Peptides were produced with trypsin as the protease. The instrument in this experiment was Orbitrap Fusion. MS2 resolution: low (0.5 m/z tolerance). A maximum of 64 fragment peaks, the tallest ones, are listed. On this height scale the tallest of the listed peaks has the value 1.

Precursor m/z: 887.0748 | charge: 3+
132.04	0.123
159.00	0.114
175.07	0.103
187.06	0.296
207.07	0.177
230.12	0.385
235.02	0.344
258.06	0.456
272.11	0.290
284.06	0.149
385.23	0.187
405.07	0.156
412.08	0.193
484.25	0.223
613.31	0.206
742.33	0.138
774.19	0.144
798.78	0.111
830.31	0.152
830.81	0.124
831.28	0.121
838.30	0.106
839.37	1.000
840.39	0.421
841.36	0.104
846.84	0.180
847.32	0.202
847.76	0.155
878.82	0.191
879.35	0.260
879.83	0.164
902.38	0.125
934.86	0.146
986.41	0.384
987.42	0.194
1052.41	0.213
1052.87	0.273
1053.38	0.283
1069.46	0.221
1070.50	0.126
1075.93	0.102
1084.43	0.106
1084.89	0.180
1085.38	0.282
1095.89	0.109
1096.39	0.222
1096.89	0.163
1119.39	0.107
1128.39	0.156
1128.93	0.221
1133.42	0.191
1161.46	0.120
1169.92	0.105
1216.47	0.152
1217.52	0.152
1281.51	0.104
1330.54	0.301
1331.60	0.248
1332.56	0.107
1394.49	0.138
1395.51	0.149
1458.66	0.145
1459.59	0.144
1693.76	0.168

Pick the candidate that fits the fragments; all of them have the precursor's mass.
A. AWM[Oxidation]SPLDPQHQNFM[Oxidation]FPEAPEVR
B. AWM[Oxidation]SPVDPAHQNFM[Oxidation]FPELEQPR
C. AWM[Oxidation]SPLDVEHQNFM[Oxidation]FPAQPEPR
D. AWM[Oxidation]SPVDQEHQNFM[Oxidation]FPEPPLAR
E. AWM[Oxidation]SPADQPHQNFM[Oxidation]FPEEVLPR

AWM[Oxidation]SPADQPHQNFM[Oxidation]FPEEVLPR, option E.

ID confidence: 99%
Annotated peaks: 159.00: immonium W, 175.07: y1, 230.12: a2, 258.06: b2, 272.11: y2, 385.23: y3, 405.07: b3, 484.25: y4, 613.31: y5, 742.33: y6, 830.31: y13++, 839.37: y7, 840.39: y7 13C, 879.35: y14++, 986.41: y8, 987.42: y8 13C, 1084.89: y18++, 1119.39: b10-H2O, 1128.93: b19-H2O++, 1133.42: y9, 1394.49: y11, 1395.51: y11 13C